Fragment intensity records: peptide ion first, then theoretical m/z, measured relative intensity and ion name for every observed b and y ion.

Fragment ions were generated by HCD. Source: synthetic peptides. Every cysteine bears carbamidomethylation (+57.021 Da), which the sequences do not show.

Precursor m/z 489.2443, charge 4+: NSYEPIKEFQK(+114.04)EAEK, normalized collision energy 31
1. 147.1128 <210> = y1
2. 202.0822 <90> = b2
3. 240.1292 <40> = y5 3+
4. 276.1554 <70> = y2
5. 347.1925 <210> = y3
6. 359.6901 <50> = y5 2+
7. 365.1456 <20> = b3
8. 417.5507 <10> = y9 3+
9. 476.2351 <220> = y4
10. 481.2349 <80> = b8 2+
11. 487.5963 <1000> = y11 3+
12. 497.2536 <30> = y7 2+
13. 603.2881 <40> = b14 3+
14. 625.8224 <280> = y9 2+
15. 682.3644 <130> = y10 2+
16. 718.3730 <190> = y5
17. 730.8908 <720> = y11 2+
18. 795.4121 <150> = y12 2+
19. 846.4316 <30> = y6
20. 993.5000 <30> = y7
21. 1122.5426 <40> = y8
22. 1250.6376 <20> = y9

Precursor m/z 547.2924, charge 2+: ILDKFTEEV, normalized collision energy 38
1. 118.0863 <1000> = y1
2. 227.1754 <364> = b2
3. 247.1288 <102> = y2
4. 342.2024 <114> = b3
5. 617.3657 <227> = b5
6. 718.4134 <102> = b6
7. 752.3825 <102> = y6
8. 847.4560 <80> = b7
9. 867.4094 <261> = y7
10. 980.4935 <114> = y8

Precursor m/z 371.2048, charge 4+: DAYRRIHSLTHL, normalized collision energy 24
1. 132.1019 <333> = y1
2. 269.1608 <83> = y2
3. 285.6659 <167> = y5 2+
4. 304.8315 <167> = b7 3+
5. 333.8421 <83> = b8 3+
6. 370.2085 <583> = y3
7. 432.5826 <250> = y10 3+
8. 450.9057 <333> = b11 3+
9. 456.2616 <167> = y11 3+
10. 456.7436 <1000> = b7 2+
11. 483.2926 <167> = y4
12. 500.2596 <167> = b8 2+
13. 570.3246 <83> = y5
14. 607.3254 <667> = b10 2+

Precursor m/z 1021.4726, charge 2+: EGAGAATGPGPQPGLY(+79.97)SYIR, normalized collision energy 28
1. 175.1190 <110> = y1
2. 258.1085 <20> = b3
3. 288.2030 <30> = y2
4. 315.1299 <20> = b4
5. 386.1670 <60> = b5
6. 451.2664 <30> = y3
7. 457.2041 <50> = b6
8. 538.2984 <70> = y4
9. 558.2518 <50> = b7
10. 615.2733 <70> = b8
11. 637.3025 <40> = y10 2+
12. 665.8132 <20> = y11 2+
13. 714.3396 <360> = y12 2+
14. 742.8503 <320> = y13 2+
15. 769.3475 <30> = b10
16. 781.3280 <100> = y5
17. 793.3741 <160> = y14 2+
18. 828.8927 <60> = y15 2+
19. 864.4113 <10> = y16 2+
20. 892.9220 <30> = y17 2+
21. 894.4121 <30> = y6
22. 928.4406 <10> = y18 2+
23. 951.4335 <90> = y7
24. 994.4589 <110> = b12
25. 1048.4863 <1000> = y8
26. 1273.5977 <220> = y10
27. 1330.6191 <170> = y11
28. 1427.6719 <360> = y12
29. 1484.6934 <220> = y13
30. 1585.7411 <150> = y14
31. 1656.7782 <40> = y15

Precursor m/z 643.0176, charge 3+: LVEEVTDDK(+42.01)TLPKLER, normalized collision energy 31
1. 175.1190 <100> = y1
2. 213.1598 <440> = b2
3. 304.1616 <60> = y2
4. 321.7003 <20> = y5 2+
5. 342.2024 <80> = b3
6. 378.2423 <20> = y6 2+
7. 417.2456 <100> = y3
8. 471.2449 <90> = b4
9. 513.8190 <160> = y8 2+
10. 545.3406 <20> = y4
11. 571.3324 <250> = y9 2+
12. 628.8459 <340> = y10 2+
13. 642.3933 <940> = y5
14. 679.3698 <1000> = y11 2+
15. 728.9039 <530> = y12 2+
16. 755.4774 <200> = y6
17. 793.4252 <330> = y13 2+
18. 856.5251 <390> = y7
19. 857.9465 <890> = y14 2+
20. 907.4807 <100> = y15 2+
21. 1026.6306 <130> = y8
22. 1141.6576 <150> = y9
23. 1256.6844 <180> = y10
24. 1357.7322 <220> = y11
25. 1456.8005 <20> = y12

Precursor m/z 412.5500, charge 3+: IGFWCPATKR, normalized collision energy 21
1. 171.1128 <70> = b2
2. 366.6947 <60> = y6 2+
3. 404.2616 <10> = y3
4. 459.7343 <190> = y7 2+
5. 533.2686 <280> = y8 2+
6. 561.7793 <1000> = y9 2+
7. 572.3515 <170> = y5
8. 732.3821 <60> = y6
9. 918.4614 <20> = y7

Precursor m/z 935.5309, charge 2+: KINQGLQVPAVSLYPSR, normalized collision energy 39
1. 175.1190 <220> = y1
2. 242.1863 <50> = b2
3. 262.1510 <20> = y2
4. 356.2292 <70> = b3
5. 359.2037 <290> = y3
6. 484.2878 <30> = b4
7. 522.2671 <140> = y4
8. 635.3511 <60> = y5
9. 654.3933 <40> = b6
10. 722.3832 <130> = y6
11. 782.4519 <40> = b7
12. 821.4516 <60> = y7
13. 881.5203 <30> = b8
14. 892.4887 <60> = y8
15. 989.5414 <1000> = y9
16. 1088.6099 <230> = y10
17. 1216.6685 <170> = y11
18. 1329.7526 <50> = y12
19. 1386.7739 <150> = y13
20. 1514.8325 <20> = y14

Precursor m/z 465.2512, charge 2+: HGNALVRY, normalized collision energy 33
1. 182.0812 <50> = y1
2. 195.0876 <370> = b2
3. 309.1306 <50> = b3
4. 338.1823 <40> = y2
5. 368.2110 <30> = y6 2+
6. 374.7143 <80> = b7 2+
7. 380.1677 <80> = b4
8. 437.2507 <50> = y3
9. 493.2518 <80> = b5
10. 550.3348 <60> = y4
11. 592.3202 <40> = b6
12. 621.3719 <130> = y5
13. 735.4148 <310> = y6
14. 792.4363 <1000> = y7